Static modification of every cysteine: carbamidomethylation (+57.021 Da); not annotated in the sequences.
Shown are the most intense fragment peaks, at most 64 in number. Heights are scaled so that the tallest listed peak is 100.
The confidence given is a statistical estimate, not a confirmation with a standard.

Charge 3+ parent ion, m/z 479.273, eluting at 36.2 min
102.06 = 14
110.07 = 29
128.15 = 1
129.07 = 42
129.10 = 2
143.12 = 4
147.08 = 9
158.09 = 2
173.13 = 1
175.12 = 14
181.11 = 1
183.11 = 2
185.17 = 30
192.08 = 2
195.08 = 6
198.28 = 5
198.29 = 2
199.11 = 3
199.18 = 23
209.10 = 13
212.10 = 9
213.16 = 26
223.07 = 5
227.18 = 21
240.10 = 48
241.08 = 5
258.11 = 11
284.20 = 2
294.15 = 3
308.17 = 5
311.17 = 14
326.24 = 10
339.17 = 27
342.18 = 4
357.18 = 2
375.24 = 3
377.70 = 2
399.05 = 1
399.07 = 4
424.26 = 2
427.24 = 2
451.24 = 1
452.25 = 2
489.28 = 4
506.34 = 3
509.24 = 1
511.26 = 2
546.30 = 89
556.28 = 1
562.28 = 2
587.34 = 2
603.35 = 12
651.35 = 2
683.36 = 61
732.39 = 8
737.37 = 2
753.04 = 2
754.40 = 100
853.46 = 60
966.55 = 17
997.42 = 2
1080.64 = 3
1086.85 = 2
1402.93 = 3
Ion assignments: 754.40 y7 | 546.30 y5 | 683.36 y6 | 853.46 y8 | 240.10 b2-H2O | 185.17 int(VL-CO) | 110.07 imm. H | 339.17 b3-H2O | 213.16 int(VL) | 199.18 int(LI-CO) | 227.18 int(LI) | 966.55 y9 | 175.12 y1 | 102.06 a1 | 209.10 int(AH) | 258.11 b2 | 326.24 int(VLI) | 308.17 int(VAH) | 241.08 b2-NH3 | 489.28 y4 | 342.18 y6^2 | 375.24 y3 | 737.37 y7-NH3 | 427.24 y8^2 | 357.18 b3 | 377.70 y7^2 | 452.25 b4-H2O | 158.09 y1-NH3 | 284.20 int(IVA) | 181.11 int(AH-CO)
Candidates: {"EQVLIVAHGNSLR": 0.99}
Mods: none; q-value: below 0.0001; Observed mass: 1434.797 Da; Residues the ladder does not order: E1-Q2, S11-L12

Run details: The biological material was derived from Schistosoma mansoni. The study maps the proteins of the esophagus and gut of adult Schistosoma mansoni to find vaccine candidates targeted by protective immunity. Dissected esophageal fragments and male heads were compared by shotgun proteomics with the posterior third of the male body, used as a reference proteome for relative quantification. Recorded for this sample: material: esophageal fragment; time: adult, 45 days after mouse infection. Digestion: trypsin.